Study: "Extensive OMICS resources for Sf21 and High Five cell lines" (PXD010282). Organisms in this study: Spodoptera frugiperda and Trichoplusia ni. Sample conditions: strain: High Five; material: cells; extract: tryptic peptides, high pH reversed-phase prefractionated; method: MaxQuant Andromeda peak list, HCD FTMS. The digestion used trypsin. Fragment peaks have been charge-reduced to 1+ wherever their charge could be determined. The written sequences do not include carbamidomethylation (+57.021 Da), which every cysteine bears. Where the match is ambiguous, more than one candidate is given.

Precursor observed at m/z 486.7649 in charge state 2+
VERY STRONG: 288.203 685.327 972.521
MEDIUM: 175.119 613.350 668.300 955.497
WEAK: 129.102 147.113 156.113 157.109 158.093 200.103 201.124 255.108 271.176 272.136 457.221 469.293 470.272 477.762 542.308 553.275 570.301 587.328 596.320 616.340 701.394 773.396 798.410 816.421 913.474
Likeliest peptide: RDQGIDIR
Confidence in the match: high
Elemental formula: C39H69N15O14 | Share of listed intensity explained: 90% | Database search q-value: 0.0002 | Measured neutral mass: 971.515 Da
Ion assignments: 157.11 y1-H2O, 158.09 y1-NH3, 175.12 y1, 255.11 b2-NH3, 271.18 y2-NH3, 272.14 b2, 288.20 y2, 457.22 b4, 477.76 parent-H2O++, 542.31 a5, 553.28 b5-NH3, 570.30 b5, 668.30 b6-NH3, 685.33 b6, 701.39 y6, 798.41 b7, 816.42 y7, 972.52 parent